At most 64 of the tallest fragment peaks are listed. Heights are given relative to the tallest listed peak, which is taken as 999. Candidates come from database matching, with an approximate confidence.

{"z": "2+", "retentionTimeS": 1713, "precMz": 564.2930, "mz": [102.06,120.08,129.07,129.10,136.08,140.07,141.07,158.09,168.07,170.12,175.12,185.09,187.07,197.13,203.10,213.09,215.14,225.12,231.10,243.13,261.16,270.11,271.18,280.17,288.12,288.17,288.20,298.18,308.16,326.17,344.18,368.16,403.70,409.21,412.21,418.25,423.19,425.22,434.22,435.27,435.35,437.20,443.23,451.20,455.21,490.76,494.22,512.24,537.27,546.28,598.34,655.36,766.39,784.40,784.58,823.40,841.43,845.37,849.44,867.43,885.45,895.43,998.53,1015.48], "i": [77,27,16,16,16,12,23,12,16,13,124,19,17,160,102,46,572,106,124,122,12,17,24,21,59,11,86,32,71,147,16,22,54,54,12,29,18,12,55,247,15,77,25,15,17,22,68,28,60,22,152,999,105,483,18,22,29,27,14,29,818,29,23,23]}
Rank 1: ELTEGYFIR
How sure: very strong
Monoisotopic mass: 1126.5659 Da; Matched intensity: 83%; Backbone bonds with an ion: 8 of 8; Protein match: SUF system FeS cluster assembly SufBD core domain-containing protein (MMP1169, Q6LY24); Residues: 124-132
Matched peaks: a1 102.06, imm F 120.08, imm Y 136.08, y1-NH3 158.09, y1 175.12, internal-EG 187.07, internal-TE-CO 203.10, internal-TE-H2O 213.09, a2 215.14, b2-H2O 225.12, internal-TE 231.10, b2 243.13, internal-FI 261.16, internal-TEG-H2O 270.11, y2-NH3 271.18, internal-TEG 288.12, y2 288.20, b3-H2O 326.17, b3 344.18, internal-GYF 368.16, y3-NH3 418.25, y7-H2O^2 434.22, y3 435.27, y7^2 443.23, b4-H2O 455.21, y8-H2O^2 490.76, b5-H2O 512.24, y4 598.34, y5 655.36, y6-H2O 766.39, y6 784.40, y7-H2O 867.43, y7 885.45, y8 998.53

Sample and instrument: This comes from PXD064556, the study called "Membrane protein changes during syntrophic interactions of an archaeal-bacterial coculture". Species in the dataset: Nitratidesulfovibrio vulgaris str. Hildenborough and Methanococcus maripaludis S2. Conditions of this sample: treatment: monoculture; material: whole cells; medium: CCMA medium, anaerobic, 37 °C; time: stationary phase. The digesting enzyme was trypsin. The instrument was Orbitrap Exploris 480, and the fragmentation method was HCD.